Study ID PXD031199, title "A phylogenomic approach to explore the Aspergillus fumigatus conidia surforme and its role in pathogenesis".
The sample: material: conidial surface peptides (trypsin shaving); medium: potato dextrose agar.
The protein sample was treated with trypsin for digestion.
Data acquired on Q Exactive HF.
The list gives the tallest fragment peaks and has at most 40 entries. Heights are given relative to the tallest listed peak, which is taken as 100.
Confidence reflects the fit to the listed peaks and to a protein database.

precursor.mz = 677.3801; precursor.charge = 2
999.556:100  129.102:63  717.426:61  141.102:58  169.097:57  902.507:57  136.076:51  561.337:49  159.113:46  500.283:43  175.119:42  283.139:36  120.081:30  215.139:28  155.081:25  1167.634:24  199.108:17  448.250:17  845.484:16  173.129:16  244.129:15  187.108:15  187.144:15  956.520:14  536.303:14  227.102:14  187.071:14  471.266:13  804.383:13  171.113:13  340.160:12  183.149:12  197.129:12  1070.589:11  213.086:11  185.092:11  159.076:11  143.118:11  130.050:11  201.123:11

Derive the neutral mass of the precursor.
1352.746 Da, obtained as 2 × (m/z − 1.00728).

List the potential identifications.
- SVPAPGQGVLTTAR (0.99)

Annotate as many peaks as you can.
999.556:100[y10]  129.102:63[unknown]  717.426:61[y7]  141.102:58[unknown]  169.097:57[b2-18]  902.507:57[y9]  136.076:51[unknown]  561.337:49[y5]  159.113:46[a2]  500.283:43[y10(2+)]  175.119:42[y1]  283.139:36[int. PGQ]  120.081:30[unknown]  215.139:28[int. LT]  155.081:25[int. PG]  1167.634:24[y12]  199.108:17[unknown]  448.250:17[y4]  845.484:16[y8]  173.129:16[unknown]  244.129:15[unknown]  187.108:15[b2]  187.144:15[int. LT-28]  956.520:14[unknown]  536.303:14[unknown]  227.102:14[unknown]  187.071:14[unknown]  471.266:13[unknown]  804.383:13[unknown]  171.113:13[unknown]  340.160:12[int. PGQG]  183.149:12[unknown]  197.129:12[int. VP]  1070.589:11[y11]  213.086:11[unknown]  185.092:11[unknown]  159.076:11[unknown]  143.118:11[unknown]  130.050:11[unknown]  201.123:11[unknown]